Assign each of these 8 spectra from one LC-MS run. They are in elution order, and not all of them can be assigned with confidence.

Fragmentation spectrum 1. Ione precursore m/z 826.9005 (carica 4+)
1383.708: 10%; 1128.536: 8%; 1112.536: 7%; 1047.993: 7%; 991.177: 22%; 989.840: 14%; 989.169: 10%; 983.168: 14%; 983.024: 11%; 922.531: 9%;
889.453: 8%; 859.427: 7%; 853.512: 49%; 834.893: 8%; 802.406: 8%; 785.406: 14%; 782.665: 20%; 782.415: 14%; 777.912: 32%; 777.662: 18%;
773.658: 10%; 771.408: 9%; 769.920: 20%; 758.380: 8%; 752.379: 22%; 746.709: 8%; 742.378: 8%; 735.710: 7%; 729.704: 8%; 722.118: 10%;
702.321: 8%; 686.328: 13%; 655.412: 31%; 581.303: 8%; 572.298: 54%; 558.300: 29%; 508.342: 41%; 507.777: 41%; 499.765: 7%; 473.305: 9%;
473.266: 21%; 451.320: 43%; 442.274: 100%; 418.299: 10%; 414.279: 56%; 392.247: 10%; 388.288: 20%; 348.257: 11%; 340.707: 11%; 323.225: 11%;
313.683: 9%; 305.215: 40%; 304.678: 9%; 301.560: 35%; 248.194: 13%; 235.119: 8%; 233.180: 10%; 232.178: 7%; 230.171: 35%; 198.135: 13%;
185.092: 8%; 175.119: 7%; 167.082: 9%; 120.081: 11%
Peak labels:
451.320	y1 +K[TMTpro]
508.342	y2 +G
655.412	y3 +F
853.512	y5 +PT
442.274	b1 +[TMTpro]-H
313.683	b3^2+ +PS
473.266	b5^2+ +YR
922.531	y6-H3PO4
769.920	y11-H3PO4^2+
983.024	y15-H3PO4^2+
304.678	b3-H2O^2+
771.408	b4-H2O
507.777	b6-H3PO4^2+
572.298	b7-H3PO4^2+
785.406	b11-H3PO4^2+
414.279	a1
167.082	int(PS-H2O)
185.092	int(PS)
120.081	immonium F
305.215	intact tag
Ranking:
#1 [TMTpro]-HPSYRS[Phospho]EPSLEPESFRS[Phospho]PTFGK[TMTpro] picked at isotope +1 (prob. 90%)
#2 [TMTpro]-HPSYRS[Phospho]EPSLEPES[Phospho]FRSPTFGK[TMTpro] picked at isotope +1 (prob. 5%)
Positional isomers that this scan does not fully resolve.
Bonds covered: 7 of 21

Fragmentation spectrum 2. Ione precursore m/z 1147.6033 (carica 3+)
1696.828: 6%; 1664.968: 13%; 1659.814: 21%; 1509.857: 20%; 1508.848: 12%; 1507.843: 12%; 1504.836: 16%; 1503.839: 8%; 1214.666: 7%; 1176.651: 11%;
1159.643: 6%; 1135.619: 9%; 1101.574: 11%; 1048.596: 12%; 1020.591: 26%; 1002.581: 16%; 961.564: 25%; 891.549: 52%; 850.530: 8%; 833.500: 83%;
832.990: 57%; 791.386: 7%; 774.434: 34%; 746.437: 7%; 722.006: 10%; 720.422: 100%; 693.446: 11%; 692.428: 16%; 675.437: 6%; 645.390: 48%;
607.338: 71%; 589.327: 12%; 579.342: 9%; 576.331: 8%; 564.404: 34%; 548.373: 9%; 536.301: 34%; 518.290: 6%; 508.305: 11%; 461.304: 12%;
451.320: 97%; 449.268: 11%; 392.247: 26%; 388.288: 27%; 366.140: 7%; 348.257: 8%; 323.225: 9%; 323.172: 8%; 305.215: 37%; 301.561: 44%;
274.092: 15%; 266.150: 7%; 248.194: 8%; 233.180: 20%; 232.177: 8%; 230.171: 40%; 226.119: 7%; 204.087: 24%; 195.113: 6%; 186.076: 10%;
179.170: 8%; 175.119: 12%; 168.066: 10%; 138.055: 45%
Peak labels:
451.320	y1 +K[TMTpro]
564.404	y2 +L
693.446	y3 +E
891.549	y5 +PT
1020.591	y6 +E
1135.619	y7 +D
1664.968	y9 +PK[TMTpro]
832.990	y9^2+
392.247	b1 +[TMTpro]-S
449.268	b2 +G
536.301	b3 +S
607.338	b4 +A
720.422	b5 +L
833.500	b6 +L
961.564	b7 +Q
1048.596	b8 +S
1176.651	b9 +Q
675.437	y3-H2O
1002.581	y6-H2O
518.290	b3-H2O
589.327	b4-H2O
508.305	a3
579.342	a4
692.428	a5
645.390	int(DPK[TMTpro])
774.434	int(EDPK[TMTpro])
305.215	intact tag
Ranking:
#1 [TMTpro]-SGSALLQSQSS[Phospho]TEDPK[TMTpro]DEPTELK[TMTpro] picked at isotope +1 (prob. 35%)
#2 [TMTpro]-SGSALLQSQS[Phospho]STEDPK[TMTpro]DEPTELK[TMTpro] picked at isotope +1 (prob. 35%)
#3 [TMTpro]-SGSALLQSQSST[Phospho]EDPK[TMTpro]DEPTELK[TMTpro] picked at isotope +1 (prob. 20%)
Positional isomers that this scan does not fully resolve.

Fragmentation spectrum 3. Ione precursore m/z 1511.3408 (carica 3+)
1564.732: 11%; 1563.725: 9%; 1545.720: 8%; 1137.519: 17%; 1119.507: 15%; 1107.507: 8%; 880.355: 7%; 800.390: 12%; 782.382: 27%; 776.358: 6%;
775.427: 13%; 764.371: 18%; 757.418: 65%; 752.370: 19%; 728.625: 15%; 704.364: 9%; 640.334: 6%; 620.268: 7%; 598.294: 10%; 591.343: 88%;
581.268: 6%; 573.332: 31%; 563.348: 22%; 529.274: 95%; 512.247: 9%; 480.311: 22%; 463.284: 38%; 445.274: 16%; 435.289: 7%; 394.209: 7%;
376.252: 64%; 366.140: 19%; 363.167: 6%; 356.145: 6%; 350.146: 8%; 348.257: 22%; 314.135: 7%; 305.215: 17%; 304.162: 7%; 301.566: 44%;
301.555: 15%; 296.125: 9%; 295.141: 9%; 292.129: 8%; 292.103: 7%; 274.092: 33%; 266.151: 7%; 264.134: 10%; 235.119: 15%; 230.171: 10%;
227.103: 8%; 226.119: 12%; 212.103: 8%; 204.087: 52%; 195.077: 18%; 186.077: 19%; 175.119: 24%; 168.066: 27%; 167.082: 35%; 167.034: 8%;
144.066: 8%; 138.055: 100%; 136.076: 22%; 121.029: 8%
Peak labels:
175.119	y1 +R
304.162	y2 +E
529.274	y4 +PQ
880.355	y7 +PSS[Phospho]
376.252	b1 +[TMTpro]-A
463.284	b2 +S
591.343	b3 +Q
512.247	y4-NH3
598.294	y5-H3PO4
782.382	y7-H3PO4
1137.519	y10-H3PO4
1563.725	y14-H3PO4
445.274	b2-H2O
573.332	b3-H2O
757.418	b5-H3PO4
348.257	a1
435.289	a2
563.348	a3
226.119	int(QP)
227.103	int(PE)
235.119	int(HP)
266.151	int(PPA)
292.129	int(AGY)
296.125	int(TPD-H2O)
314.135	int(TPD)
350.146	int(PDH)
356.145	int(PEE)
394.209	int(PPAQ)
136.076	immonium Y
305.215	intact tag
1564.732	y14-H3PO4 M+1
Ranking:
#1 [TMTpro]-ASQPS[Phospho]PPAQEAGYSTLAQSYTPDHPSELPEEPSS[Phospho]PQER picked at isotope +2 (prob. 85%)
#2 something unlisted (prob. 15%)
Bonds covered: 7 of 37

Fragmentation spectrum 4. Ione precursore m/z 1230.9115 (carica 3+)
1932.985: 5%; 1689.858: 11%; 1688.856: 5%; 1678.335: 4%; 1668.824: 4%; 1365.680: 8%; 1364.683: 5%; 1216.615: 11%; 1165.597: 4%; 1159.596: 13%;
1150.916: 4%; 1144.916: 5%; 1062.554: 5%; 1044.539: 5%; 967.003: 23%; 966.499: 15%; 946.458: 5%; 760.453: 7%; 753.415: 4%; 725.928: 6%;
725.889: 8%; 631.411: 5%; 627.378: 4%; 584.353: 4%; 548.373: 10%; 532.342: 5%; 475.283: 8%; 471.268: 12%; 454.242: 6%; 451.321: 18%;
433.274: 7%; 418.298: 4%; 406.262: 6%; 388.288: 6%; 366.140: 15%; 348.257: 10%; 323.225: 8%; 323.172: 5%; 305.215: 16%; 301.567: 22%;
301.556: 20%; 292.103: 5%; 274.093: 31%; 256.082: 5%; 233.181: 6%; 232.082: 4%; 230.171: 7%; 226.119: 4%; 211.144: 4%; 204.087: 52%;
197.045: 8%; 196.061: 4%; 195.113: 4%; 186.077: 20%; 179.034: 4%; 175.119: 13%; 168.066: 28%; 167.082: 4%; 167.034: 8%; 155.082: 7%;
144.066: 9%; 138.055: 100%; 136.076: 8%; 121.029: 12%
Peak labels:
175.119	y1 +R
471.268	y4 +PAQ
584.353	y5 +L
1364.683	y13
1688.856	y16 +PLN
966.499	y18^2+ +SR
406.262	b1 +[TMTpro]-T
454.242	y4-NH3
475.283	b2-H3PO4
136.076	immonium Y
305.215	intact tag
967.003	y18^2+ M+1
1365.680	y13 M+1
1689.858	y16 M+1
Ranking:
#1 [TMTpro]-TS[Phospho]LGSGFGS[Phospho]PSVTDSRPLNPSAYSSSTLPAQR picked at isotope +2 (prob. 25%)
#2 [TMTpro]-TS[Phospho]LGS[Phospho]GFGSPSVTDSRPLN[Deamidated]PSAYSSSTLPAQR picked at isotope +1 (prob. 20%)
#3 [TMTpro]-TSLGS[Phospho]GFGS[Phospho]PSVTDSRPLNPSAYSSSTLPAQR picked at isotope +2 (prob. 10%)
#4 [TMTpro]-TS[Phospho]LGS[Phospho]GFGSPSVTDSRPLNPSAYSSSTLPAQR picked at isotope +2 (prob. 10%)
#5 something unlisted (prob. 35%)

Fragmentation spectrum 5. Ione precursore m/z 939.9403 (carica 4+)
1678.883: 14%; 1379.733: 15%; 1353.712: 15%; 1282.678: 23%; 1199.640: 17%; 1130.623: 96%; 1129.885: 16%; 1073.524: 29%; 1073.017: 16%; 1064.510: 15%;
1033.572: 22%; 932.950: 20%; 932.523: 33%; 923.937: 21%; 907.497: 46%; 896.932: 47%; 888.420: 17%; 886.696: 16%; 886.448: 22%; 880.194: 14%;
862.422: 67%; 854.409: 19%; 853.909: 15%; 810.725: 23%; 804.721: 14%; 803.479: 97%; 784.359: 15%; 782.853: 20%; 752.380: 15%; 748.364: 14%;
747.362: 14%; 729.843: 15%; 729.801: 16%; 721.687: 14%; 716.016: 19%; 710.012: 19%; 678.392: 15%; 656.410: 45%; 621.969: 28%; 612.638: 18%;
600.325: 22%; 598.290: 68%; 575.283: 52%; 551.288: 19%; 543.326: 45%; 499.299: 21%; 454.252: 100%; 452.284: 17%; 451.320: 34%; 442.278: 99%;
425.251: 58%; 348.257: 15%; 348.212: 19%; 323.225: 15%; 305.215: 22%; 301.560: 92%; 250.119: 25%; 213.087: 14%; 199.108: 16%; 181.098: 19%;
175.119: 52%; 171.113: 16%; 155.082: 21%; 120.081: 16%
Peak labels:
175.119	y1 +R
442.278	y4 +PGL
543.326	y5 +T
656.410	y6 +L
803.479	y7 +F
932.523	y8 +E
1033.572	y9 +T
1130.623	y10 +P
748.364	y13^2+ +PTS[Phospho]
452.284	b1 +[TMTpro]-F
348.212	b3^2+ +SR
907.497	b5 +PD
454.252	b5^2+
862.422	b12^2+
575.283	b12^3+
425.251	y4-NH3
1199.640	y11-H3PO4
600.325	y11-H3PO4^2+
678.392	b3-NH3
853.909	b12-NH3^2+
896.932	b13-H3PO4^2+
155.082	int(PG)
171.113	int(GL)
181.098	int(PT-H2O)
199.108	int(PT)
213.087	int(PD)
120.081	immonium F
305.215	intact tag
854.409	b12-NH3^2+ M+1
Ranking:
#1 [TMTpro]-FSRPDESSQNRDS[Phospho]APTTPTS[Phospho]PTEFLTPGLR picked at isotope +1 (prob. 55%)
#2 [TMTpro]-FSRPDESSQNRDSAPTT[Phospho]PTS[Phospho]PTEFLTPGLR picked at isotope +1 (prob. 25%)
#3 [TMTpro]-FSRPDES[Phospho]SQNRDSAPTTPTS[Phospho]PTEFLTPGLR picked at isotope +1 (prob. 5%)
#4 [TMTpro]-FSRPDESSQNRDSAPT[Phospho]TPTS[Phospho]PTEFLTPGLR picked at isotope +1 (prob. 5%)
Positional isomers that this scan does not fully resolve.

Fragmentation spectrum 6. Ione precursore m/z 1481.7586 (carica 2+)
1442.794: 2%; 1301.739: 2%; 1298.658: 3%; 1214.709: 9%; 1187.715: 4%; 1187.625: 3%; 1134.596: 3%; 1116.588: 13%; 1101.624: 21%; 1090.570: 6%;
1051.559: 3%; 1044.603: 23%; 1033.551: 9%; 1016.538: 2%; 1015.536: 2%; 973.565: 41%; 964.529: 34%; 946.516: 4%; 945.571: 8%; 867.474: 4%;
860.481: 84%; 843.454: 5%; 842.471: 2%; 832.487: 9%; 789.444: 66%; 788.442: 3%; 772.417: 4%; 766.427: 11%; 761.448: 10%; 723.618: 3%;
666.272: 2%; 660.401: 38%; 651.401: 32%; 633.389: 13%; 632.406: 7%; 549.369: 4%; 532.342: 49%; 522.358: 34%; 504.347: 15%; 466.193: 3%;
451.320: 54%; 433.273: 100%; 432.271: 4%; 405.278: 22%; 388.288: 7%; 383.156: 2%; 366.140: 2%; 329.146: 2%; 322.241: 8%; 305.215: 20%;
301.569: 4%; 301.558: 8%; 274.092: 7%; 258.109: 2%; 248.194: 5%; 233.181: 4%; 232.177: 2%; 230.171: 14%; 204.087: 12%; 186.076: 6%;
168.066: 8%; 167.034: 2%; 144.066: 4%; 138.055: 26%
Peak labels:
451.320	y1 +K[TMTpro]
522.358	y2 +A
651.401	y3 +E
766.427	y4 +D
867.474	y5 +T
964.529	y6 +P
433.273	b1 +[TMTpro]-Q
532.342	b2 +V
660.401	b3 +Q
789.444	b4 +E
860.481	b5 +A
973.565	b6 +I
1044.603	b7 +A
1101.624	b8 +G
1214.709	b9 +I
1301.739	b10 +S
633.389	y3-H2O
946.516	y6-H2O
1033.551	y7-H3PO4
1134.596	y8-H3PO4
772.417	b4-NH3
842.471	b5-H2O
843.454	b5-NH3
1442.794	b12-NH3
405.278	a1
504.347	a2
632.406	a3
761.448	a4
832.487	a5
945.571	a6
258.109	int(QE)
329.146	int(QEA)
305.215	intact tag
Ranking:
#1 [TMTpro]-QVQEAIAGISSAAQATS[Phospho]PTDEAK[TMTpro] picked at isotope +1 (prob. 55%)
#2 [TMTpro]-QVQEAIAGISSAAQAT[Phospho]SPTDEAK[TMTpro] picked at isotope +1 (prob. 40%)
Positional isomers that this scan does not fully resolve.

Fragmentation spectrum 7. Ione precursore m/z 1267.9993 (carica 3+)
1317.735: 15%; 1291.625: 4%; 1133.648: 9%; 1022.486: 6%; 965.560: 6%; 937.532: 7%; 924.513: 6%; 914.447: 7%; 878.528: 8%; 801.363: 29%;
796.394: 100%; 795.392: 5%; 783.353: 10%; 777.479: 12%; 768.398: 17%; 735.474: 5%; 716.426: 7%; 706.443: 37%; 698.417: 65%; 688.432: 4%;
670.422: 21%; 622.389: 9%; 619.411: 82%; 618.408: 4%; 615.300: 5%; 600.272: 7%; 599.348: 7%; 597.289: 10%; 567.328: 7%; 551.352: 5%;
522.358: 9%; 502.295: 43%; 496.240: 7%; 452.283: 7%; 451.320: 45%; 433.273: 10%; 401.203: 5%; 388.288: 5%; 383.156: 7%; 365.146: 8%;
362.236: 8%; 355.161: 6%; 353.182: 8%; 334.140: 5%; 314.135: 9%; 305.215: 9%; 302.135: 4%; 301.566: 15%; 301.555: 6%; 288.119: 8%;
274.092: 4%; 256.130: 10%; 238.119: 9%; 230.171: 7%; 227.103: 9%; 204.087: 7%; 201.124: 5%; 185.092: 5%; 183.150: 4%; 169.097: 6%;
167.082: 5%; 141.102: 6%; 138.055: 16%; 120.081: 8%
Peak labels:
451.320	y1 +K[TMTpro]
522.358	y2 +A
619.411	y3 +P
706.443	y4 +S
777.479	y5 +A
878.528	y6 +T
965.560	y7 +S
1133.648	y9 +PA
567.328	y9^2+
1317.735	y11 +PS
362.236	b1 +[TMTpro]-G
433.273	b2 +A
600.272	b3 +S[Phospho]
796.394	b5 +PV
1022.486	b7 +PE
688.432	y4-H2O
502.295	b3-H3PO4
599.348	b4-H3PO4
698.417	b5-H3PO4
924.513	b7-H3PO4
1291.625	b10-H2O
768.398	a5
141.102	int(AP-CO)
167.082	int(PS-H2O)
169.097	int(AP)
185.092	int(PS)
201.124	int(SL)
227.103	int(PE)
238.119	int(APS-H2O)
256.130	int(APS)
288.119	int(TAD)
302.135	int(SVD)
314.135	int(PES)
334.140	int(DAF)
353.182	int(APSP)
401.203	int(LTAD)
597.289	int(PVPESS)
615.300	int(PESSLT)
120.081	immonium F
305.215	intact tag
Ranking:
#1 [TMTpro]-GAS[Phospho]PVPESSLTADLLSVDAFAAPSPASTASPAK[TMTpro] picked at isotope +1 (prob. 90%)
Bonds covered: 14 of 32
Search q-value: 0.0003

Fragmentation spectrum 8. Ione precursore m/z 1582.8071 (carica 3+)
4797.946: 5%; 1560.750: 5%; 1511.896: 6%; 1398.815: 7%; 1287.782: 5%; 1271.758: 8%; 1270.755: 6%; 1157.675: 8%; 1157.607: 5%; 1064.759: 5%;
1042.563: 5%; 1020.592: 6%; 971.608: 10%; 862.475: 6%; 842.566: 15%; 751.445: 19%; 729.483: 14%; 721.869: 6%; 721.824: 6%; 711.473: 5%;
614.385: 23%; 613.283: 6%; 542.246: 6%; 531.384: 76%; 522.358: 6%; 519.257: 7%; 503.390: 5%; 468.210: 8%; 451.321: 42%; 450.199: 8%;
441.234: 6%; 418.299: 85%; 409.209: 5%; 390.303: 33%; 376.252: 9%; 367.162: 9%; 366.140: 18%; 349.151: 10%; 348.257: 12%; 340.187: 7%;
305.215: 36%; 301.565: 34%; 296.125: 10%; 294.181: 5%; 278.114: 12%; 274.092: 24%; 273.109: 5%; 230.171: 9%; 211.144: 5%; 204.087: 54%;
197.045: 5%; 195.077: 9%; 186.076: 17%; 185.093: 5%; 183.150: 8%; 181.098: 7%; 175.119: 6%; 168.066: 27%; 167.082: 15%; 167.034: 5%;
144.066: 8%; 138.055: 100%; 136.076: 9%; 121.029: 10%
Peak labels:
451.321	y1 +K[+304.2071]
614.385	y2 +Y
751.445	y3 +H
1042.563	y5 +YQ
1157.607	y6 +N[+0.9840]
1560.750	y9 +EC[+58.0055]L
418.299	b1 +[+304.2071]-I
531.384	b2 +I
729.483	b4 +PT
842.566	b5 +L
971.608	b6 +E
1157.675	b8 +EG
1270.755	b9 +L
1398.815	b10 +Q
1511.896	b11 +L
862.475	y4-NH3
711.473	b4-H2O
390.303	a1
503.390	a2
183.150	int(IP-CO)
211.144	int(IP)
340.187	int(PLE)
441.234	int(PTLE)
542.246	int(PLESD)
613.283	int(PLESDA)
136.076	immonium Y
305.215	intact tag
1271.758	b9 M+1
Ranking:
#1 [+304.2071]-IIPTLEEGLQLPS[+79.9663]PTATSQLPLESDAVEC[+58.0055]LN[+0.9840]YQHYK[+304.2071] picked at isotope +1 (prob. 70%)
#2 [+304.2071]-IIPTLEEGLQLPS[+79.9663]PTATSQLPLESDAVEC[+58.0055]LNYQHYK[+304.2071] picked at isotope +2 (prob. 10%)
#3 something unlisted (prob. 20%)
The extra dalton could be deamidation or an isotope peak.

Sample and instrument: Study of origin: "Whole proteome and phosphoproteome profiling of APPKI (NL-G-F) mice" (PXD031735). Taxonomy: Mus musculus. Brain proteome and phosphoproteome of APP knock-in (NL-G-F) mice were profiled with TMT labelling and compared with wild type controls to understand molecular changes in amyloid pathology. Experimental condition: material: brain. For digestion, trypsin was used. Acquisition: HCD on Q Exactive HF.